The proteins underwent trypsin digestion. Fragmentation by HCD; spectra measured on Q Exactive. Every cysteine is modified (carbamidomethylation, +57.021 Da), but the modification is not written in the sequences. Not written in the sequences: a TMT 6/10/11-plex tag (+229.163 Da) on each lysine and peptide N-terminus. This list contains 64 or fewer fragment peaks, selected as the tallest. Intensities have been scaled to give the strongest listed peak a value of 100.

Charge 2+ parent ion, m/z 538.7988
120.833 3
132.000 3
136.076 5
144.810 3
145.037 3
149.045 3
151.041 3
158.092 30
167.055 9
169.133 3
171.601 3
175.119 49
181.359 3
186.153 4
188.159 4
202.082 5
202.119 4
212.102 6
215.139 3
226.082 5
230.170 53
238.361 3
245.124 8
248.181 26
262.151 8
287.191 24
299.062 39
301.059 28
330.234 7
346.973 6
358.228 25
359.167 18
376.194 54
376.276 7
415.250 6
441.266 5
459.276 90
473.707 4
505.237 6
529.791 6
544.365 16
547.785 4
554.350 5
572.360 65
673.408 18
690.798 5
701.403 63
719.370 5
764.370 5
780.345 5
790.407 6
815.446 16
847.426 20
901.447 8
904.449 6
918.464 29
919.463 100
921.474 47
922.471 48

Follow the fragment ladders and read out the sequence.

The precursor ion at m/z 538.7988 carries charge 2+, so its neutral mass is 1075.583 Da.

Here is the y series, read from the C-terminus and starting from water plus a proton (19.018):
y1 175.119: +156.101 = R
y2 262.151: +87.032 = S
y3 376.194: +114.043 = N
y4 505.237: +129.043 = E
y6 719.370: +214.133 = possibly L/I + T (order not shown)
y7 790.407: +71.037 = A
Difference between MH+ and the last y ion: 286.18 = G with the terminal +229.16

b ions, from the N-terminus, starting at a proton (1.007):
b1 287.191: +286.184 = G with the terminal +229.16
b2 358.228: +71.037 = A
b3 459.276: +101.048 = T
b4 572.360: +113.084 = L/I
b5 701.403: +129.043 = E
b6 815.446: +114.043 = N
Spacing between the final b ion and MH+ minus water: 243.13 = possibly R + S (order not shown)

Matched peptide: GATIENSR. Calculated mass: 1075.582 Da. The masses do not tell L from I, so that choice is not read from the ladders.

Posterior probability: 99%
Marked peaks: [(158.092, "y1-NH3"), (175.119, "y1"), (202.082, "internal NS"), (215.139, "internal TI"), (230.170, "intact tag"), (245.124, "y2-NH3"), (262.151, "y2"), (287.191, "b1"), (330.234, "a2"), (358.228, "b2"), (359.167, "y3-NH3"), (376.194, "y3"), (441.266, "b3-H2O"), (459.276, "b3"), (505.237, "y4"), (529.791, "parent-H2O++"), (544.365, "a4"), (554.350, "b4-H2O"), (572.360, "b4"), (673.408, "a5"), (701.403, "b5"), (719.370, "y6"), (790.407, "y7"), (815.446, "b6")]